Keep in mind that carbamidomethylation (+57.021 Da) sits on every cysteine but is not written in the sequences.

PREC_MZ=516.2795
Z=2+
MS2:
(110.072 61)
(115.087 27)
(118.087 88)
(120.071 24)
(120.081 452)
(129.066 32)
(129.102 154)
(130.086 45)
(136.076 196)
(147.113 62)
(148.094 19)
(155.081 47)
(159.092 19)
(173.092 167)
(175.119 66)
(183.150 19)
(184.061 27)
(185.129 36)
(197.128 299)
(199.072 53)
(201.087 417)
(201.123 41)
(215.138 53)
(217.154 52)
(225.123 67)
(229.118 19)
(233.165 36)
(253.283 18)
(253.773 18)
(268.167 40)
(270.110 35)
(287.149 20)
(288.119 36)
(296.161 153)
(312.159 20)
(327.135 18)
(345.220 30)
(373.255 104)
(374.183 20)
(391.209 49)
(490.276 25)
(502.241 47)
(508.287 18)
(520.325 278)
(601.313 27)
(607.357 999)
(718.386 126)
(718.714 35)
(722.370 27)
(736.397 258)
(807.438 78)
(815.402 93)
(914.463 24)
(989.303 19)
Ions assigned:
- 607.357: y5
- 120.081: F immonium
- 201.087: int AE
- 197.128: a2
- 520.325: y4
- 736.397: y6
- 173.092: int AE-28
- 296.161: b3
- 718.386: y6-18
- 373.255: y3
- 815.402: b7
- 118.087: y1
- 807.438: y7
- 225.123: b2
- 217.154: y2
- 391.209: int SFR
- 268.167: a3
- 185.129: int IA
- 288.119: int AES
- 270.110: int AES-18
- 490.276: int SFRV
- 914.463: b8
Putative peptide: (-17.03)-QIAESFRVV
Estimated probability: 99%
Modified residues: cyclisation to pyroglutamate on the N-terminus
Theoretical neutral mass: 1030.5447 Da
Mass error: -0.3 ppm
Taxon: Brachypodium distachyon
Measured neutral mass: 1030.544 Da

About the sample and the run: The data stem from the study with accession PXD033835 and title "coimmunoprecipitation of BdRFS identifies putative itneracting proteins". Origin (species): Brachypodium distachyon. Experimental condition: material: leaf; health: healthy; extract: co-immunoprecipitation eluate, in-gel trypsin digest. Cleavage enzyme: trypsin. Mass spectrometer: Q Exactive HF. Fragment m/z values are singly charged equivalents where a charge could be assigned, and as recorded otherwise.